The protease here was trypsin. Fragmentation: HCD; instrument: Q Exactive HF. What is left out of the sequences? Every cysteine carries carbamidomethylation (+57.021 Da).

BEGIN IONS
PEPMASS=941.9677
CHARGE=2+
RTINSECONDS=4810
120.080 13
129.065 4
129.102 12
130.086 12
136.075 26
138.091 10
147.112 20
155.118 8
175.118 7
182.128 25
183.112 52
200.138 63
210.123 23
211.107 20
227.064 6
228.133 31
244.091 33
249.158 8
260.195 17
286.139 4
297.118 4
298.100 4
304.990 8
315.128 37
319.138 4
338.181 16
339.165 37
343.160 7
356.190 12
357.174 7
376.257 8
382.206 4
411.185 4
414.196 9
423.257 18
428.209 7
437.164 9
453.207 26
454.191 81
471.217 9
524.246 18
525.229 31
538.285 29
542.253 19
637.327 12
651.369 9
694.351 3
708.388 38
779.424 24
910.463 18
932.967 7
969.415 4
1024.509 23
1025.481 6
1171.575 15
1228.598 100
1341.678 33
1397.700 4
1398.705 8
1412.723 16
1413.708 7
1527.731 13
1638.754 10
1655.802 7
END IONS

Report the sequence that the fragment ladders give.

In neutral form, the 2+ precursor at m/z 941.9677 has a mass of 1881.921 Da.

y series from the C-terminal end, starting value H2O + H+ (19.018):
y1 147.112: +128.094 = K
y2 260.195: +113.083 = L/I
y3 423.257: +163.062 = Y
y4 538.285: +115.028 = D
y5 651.369: +113.084 = L/I
y6 708.388: +57.019 = G
y7 779.424: +71.036 = A
y8 910.463: +131.039 = M
y9 1024.509: +114.046 = N
y10 1171.575: +147.066 = F
y11 1228.598: +57.023 = G
y12 1341.678: +113.080 = L/I
y13 1412.723: +71.045 = A
y14 1527.731: +115.008 = D
y15 1655.802: +128.071 = Q
Difference between MH+ and the last y ion: 227.13 = a mass that would fit A + R, or L/I + N, or Q + V

b ladder from the N-terminus, baseline proton = 1.007:
b2 228.133: +227.126 = a mass that would fit A + R, or L/I + N, or Q + V
b3 356.190: +128.057 = Q
b4 471.217: +115.027 = D
b5 542.253: +71.036 = A

These steps get as far as {227.126}QDALGFNMAGLDYLK, leaving the gaps open. L = Leu or Ile.

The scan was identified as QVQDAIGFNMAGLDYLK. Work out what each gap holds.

The gap of 227.126 is QV, calculated 227.127.
Peptide mass: 1881.929 Da (calculated).

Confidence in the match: secure
Fragment annotation:
120.080	Imm-F
129.065	int AG
129.102	y1-H2O+
130.086	y1-NH3+
136.075	Imm-Y
147.112	y1+
200.138	a2+
210.123	b2-H2O+
211.107	b2-NH3+
228.133	b2+
244.091	int QD
260.195	y2+
286.139	int GLD
315.128	int QDA
319.138	int GFN
338.181	b3-H2O+
339.165	b3-NH3+
343.160	int VQD
356.190	b3+
357.174	int DAIG
414.196	int VQDA
423.257	y3+
428.209	int QDAI
453.207	b4-H2O+
454.191	b4-NH3+
471.217	b4+
524.246	b5-H2O+
525.229	b5-NH3+
538.285	y4+
542.253	b5+
637.327	b6-H2O+
651.369	y5+
694.351	b7-H2O+
708.388	y6+
779.424	y7+
910.463	y8+
932.967	p-H2O++
1024.509	y9+
1171.575	y10+
1228.598	y11+
1341.678	y12+
1412.723	y13+
1527.731	y14+
1655.802	y15+